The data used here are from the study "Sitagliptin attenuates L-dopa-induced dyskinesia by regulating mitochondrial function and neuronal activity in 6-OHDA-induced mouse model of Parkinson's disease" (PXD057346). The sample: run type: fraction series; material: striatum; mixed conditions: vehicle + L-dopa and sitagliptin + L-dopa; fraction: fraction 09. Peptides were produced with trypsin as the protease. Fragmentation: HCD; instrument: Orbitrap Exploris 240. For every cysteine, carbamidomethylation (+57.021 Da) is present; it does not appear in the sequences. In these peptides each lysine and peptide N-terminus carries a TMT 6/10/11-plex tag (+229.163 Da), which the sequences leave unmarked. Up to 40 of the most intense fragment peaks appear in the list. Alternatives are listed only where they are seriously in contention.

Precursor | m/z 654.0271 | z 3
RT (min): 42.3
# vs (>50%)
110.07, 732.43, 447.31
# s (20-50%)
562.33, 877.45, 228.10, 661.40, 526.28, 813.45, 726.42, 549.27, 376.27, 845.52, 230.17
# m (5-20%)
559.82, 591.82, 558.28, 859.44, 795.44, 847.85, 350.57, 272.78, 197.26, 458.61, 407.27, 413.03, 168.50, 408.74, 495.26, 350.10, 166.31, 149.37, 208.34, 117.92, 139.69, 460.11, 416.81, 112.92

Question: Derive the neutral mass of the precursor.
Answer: 1959.059 Da, which is the difference m/z − 1.00728 multiplied by 3.

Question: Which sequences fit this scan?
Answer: QM[+15.9949]LTASHTLAVDAK, almost certain

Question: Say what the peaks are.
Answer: imm. H (110.07), intact tag (230.17), y1 (376.27), y2 (447.31), b8-H2O 2+ (549.27), b8 2+ (558.28), y3 (562.33), y4 (661.40), b5-CH4SO (726.42), y5 (732.43), b6-CH4SO (813.45), y6 (845.52), b6-H2O (859.44), b6 (877.45)

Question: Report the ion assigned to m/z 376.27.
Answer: For m/z 376.27, the assignment is y1: the last residue (K), charge 1+.

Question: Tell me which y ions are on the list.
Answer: y1, y2, y3, y4, y5 and y6.